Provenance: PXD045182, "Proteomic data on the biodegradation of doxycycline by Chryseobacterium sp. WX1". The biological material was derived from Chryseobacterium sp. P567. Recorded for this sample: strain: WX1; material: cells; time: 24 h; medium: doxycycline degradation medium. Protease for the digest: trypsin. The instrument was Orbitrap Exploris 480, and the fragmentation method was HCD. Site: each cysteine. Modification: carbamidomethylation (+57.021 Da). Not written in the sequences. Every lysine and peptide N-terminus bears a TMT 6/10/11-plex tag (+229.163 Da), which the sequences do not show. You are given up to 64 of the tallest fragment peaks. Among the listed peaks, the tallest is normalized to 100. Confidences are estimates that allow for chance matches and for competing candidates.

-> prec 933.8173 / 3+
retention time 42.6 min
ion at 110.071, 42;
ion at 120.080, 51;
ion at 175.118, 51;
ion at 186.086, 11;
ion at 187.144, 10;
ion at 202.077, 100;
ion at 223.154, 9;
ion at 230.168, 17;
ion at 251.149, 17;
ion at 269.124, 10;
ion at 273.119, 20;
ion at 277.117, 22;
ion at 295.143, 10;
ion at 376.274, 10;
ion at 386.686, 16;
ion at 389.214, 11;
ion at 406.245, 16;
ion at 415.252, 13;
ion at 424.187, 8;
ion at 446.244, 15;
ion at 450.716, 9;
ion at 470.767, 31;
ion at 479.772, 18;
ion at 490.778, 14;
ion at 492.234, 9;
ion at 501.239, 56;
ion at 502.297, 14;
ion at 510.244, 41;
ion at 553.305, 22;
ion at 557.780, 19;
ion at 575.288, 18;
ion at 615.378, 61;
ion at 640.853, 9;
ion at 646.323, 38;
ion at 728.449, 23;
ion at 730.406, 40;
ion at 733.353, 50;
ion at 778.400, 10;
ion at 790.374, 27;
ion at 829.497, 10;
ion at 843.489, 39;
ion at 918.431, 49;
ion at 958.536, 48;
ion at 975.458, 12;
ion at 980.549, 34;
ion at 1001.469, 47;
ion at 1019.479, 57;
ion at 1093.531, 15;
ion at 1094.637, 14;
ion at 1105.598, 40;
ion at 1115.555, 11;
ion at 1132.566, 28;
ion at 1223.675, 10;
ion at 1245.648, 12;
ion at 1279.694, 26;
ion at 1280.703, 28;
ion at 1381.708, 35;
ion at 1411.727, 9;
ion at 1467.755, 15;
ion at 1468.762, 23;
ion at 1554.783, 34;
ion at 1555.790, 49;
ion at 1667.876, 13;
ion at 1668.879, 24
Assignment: TDEASGQTIISGMGELHLDIIVDR
Chance of being right: 0.99
Other candidates: nothing close
Modified residues: only the fixed ones
Molecular formula: C116[13C]4H200N31[15N]O42S
Theoretical neutral mass: 2798.4323 Da
Precursor error: -0.8 ppm
Order taken from the database: T1-D2, G12-M13, G14-L16, V22-D23
Interpreted peaks: imm H = 110.071; y1 = 175.118; GQ internal = 186.086; LH-CO internal = 223.154; intact tag = 230.168; LH internal = 251.149; y2-NH3 = 273.119; y3 = 389.214; TIIS internal = 415.252; b2 = 446.244; y8^2 = 490.778; y4 = 502.297; b3 = 575.288; y5 = 615.378; b4 = 646.323; y6 = 730.406; b5 = 733.353; b6 = 790.374; y7 = 843.489; b7 = 918.431; y8 = 980.549; b8-H2O = 1001.469; b8 = 1019.479; b9 = 1132.566; b10 = 1245.648; y11 = 1279.694; y11 M+1 = 1280.703; y13 = 1467.755; y13 M+1 = 1468.762; y14 = 1554.783; y14 M+1 = 1555.790; y15 = 1667.876; y15 M+1 = 1668.879